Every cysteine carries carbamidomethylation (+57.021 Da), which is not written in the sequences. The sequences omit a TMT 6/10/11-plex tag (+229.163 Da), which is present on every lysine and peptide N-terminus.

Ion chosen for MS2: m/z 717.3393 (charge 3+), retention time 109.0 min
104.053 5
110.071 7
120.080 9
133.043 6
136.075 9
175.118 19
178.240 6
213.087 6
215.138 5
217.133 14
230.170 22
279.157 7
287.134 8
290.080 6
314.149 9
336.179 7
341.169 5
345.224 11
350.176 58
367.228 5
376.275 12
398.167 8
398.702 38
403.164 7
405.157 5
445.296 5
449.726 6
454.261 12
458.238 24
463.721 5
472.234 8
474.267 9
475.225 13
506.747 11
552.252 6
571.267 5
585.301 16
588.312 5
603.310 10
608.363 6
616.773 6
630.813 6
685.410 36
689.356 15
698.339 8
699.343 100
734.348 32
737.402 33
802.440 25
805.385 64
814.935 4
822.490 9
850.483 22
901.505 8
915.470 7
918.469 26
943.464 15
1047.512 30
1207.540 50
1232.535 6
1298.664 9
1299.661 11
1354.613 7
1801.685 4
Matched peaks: y1 +R 175.118, y3 +AV 345.224, y4 +E 474.267, y5 +E 603.310, y6 +M 734.348, y7 +A 805.385, y8 +I 918.469, y9 +E 1047.512, y10 +C 1207.540, y11 +F 1354.613, b1 +H 367.228, b2 +S 454.261, b3 +M 585.301, b4 +N 699.343, b4^2 350.176, b5^2 +P 398.702, b6 +F 943.464, b6^2 472.234, b7^2 +C 552.252, b8 +E 1232.535, b8^2 616.773, b4-18^2 341.169, b6-17^2 463.721, a6 915.470, internal-CE 290.080, internal-CEI 403.164, internal-PFC 405.157, Imm-M 104.053, Imm-H 110.071, Imm-F 120.080, Imm-C(cam) 133.043, cleaved tag 230.170
Ranking:
#1 HSMNPFCEIAMEEAVR [99%]
Modifications: only the fixed ones; Share of listed intensity explained: 63%; Protein match: Electron transfer flavoprotein subunit beta (Etfb, M3VZA6); Location: 36-51; Organism: Felis catus; Neutral mass: 2148.996 Da; Order not shown by the fragments: A14-V15

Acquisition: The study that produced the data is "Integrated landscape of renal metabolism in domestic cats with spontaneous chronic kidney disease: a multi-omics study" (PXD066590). Origin (species): Felis catus. The sample: material: kidney medulla. Proteolytic enzyme: trypsin. Instrument of acquisition: Orbitrap Fusion Lumos.